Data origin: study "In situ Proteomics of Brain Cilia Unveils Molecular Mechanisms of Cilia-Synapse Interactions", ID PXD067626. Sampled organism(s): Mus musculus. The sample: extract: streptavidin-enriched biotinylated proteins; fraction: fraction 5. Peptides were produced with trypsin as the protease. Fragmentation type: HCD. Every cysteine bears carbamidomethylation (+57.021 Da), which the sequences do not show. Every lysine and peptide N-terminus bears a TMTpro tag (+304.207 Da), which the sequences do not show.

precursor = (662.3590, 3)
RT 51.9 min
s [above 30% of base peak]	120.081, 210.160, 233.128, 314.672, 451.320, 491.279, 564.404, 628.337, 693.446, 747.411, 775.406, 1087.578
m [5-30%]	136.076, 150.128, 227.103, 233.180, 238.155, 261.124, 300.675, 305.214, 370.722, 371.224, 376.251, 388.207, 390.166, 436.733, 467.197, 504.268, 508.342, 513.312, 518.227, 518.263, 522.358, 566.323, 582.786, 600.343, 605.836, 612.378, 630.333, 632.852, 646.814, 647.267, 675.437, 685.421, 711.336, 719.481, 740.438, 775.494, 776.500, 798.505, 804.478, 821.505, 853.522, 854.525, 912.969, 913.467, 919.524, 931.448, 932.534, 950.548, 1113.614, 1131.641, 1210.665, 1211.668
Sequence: GEHFPYEQEIK (confidence 99%)
Mods: only the fixed ones; Formula: C79[13C]14H139N17[15N]4O26; Error: +0.0 ppm; Share of listed intensity explained: 63%; Cleavages seen: 9 of 10; Source protein: Ryanodine receptor 2 (Ryr2, E9Q401); Organism: Mus musculus; Residues the ladder does not order: G1-E2
Identified fragments:
- 451.320: y(1)
- 564.404: y(2)
- 693.446: y(3)
- 821.505: y(4)
- 950.548: y(5)
- 1113.614: y(6)
- 1210.665: y(7)
- 605.836: y(7) 2+
- 491.279: b(2)
- 628.337: b(3)
- 314.672: b(3) 2+
- 775.406: b(4)
- 388.207: b(4) 2+
- 436.733: b(5) 2+
- 518.263: b(6) 2+
- 582.786: b(7) 2+
- 646.814: b(8) 2+
- 711.336: b(9) 2+
- 675.437: y(3)-H2O
- 804.478: y(4)-NH3
- 932.534: y(5)-H2O
- 600.343: a(3)
- 747.411: a(4)
- 233.128: internal PY-CO
- 261.124: internal PY
- 390.166: internal PYE
- 518.227: internal PYEQ
- 647.267: internal PYEQE
- 120.081: imm. F
- 136.076: imm. Y
- 305.214: cleaved tag
- 1211.668: y(7) 13C